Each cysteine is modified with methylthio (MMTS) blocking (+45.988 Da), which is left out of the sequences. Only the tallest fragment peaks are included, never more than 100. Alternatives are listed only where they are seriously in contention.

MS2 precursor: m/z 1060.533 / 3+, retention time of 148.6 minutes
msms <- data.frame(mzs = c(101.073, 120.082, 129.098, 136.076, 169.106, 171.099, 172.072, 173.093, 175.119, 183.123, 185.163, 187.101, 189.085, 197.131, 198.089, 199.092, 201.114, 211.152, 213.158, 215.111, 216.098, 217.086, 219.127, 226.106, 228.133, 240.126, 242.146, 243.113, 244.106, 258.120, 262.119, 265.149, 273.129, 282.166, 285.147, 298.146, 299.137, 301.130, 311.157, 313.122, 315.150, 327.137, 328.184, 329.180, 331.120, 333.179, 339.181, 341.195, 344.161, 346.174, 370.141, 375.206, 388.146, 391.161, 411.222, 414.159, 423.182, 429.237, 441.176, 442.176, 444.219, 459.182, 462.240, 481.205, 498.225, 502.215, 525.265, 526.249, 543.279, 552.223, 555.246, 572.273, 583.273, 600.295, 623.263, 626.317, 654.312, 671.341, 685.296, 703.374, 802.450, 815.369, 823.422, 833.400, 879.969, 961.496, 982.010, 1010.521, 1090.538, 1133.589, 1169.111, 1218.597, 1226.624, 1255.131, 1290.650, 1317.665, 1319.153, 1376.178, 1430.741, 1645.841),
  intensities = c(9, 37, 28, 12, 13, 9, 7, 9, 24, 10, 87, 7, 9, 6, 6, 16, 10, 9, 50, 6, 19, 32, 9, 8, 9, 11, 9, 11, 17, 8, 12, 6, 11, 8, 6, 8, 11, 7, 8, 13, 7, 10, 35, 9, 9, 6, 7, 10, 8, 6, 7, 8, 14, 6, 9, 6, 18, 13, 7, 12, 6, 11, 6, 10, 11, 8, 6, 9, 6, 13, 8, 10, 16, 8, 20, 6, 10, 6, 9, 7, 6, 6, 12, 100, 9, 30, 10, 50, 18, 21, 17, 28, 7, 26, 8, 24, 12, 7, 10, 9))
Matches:
* LVDTNGAGDAFVGGFLSQLVQEKPIAECVR, probability 0.99
Modified residues: only the fixed ones; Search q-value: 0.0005; Precursor neutral mass: 3178.577 Da
Fragment assignments: F immonium (120.08), int(NG) (172.07), y1+ (175.12), a2+ (185.16), int(TN-H2O) (198.09), b2+ (213.16), int(TN) (216.10), int(VQ) (228.13), int(GGF) (262.12), b3+ (328.18), int(LSQ) (329.18), int(DTNG) (388.15), int(GDAF) (391.16), b4-H2O+ (411.22), y3+ (423.18), b4+ (429.24), b5-H2O+ (525.27), b5-NH3+ (526.25), b5+ (543.28), y4+ (552.22), b6-NH3+ (583.27), b6+ (600.30), y5+ (623.26), b7-NH3+ (654.31), b7+ (671.34), y14++ (823.42), y7+ (833.40), y15++ (879.97), y8+ (961.50), y17++ (982.01), y18++ (1010.52), y9+ (1090.54), y20++ (1133.59), y21++ (1169.11), y10+ (1218.60), y22++ (1226.62), y23++ (1255.13), y24++ (1290.65), y11+ (1317.67), y25++ (1319.15), y26++ (1376.18), y12+ (1430.74), y14+ (1645.84)

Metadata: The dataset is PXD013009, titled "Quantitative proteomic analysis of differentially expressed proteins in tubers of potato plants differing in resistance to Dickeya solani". Sample origin: Solanum tuberosum. Digestion protease: trypsin. The instrument was Q Exactive.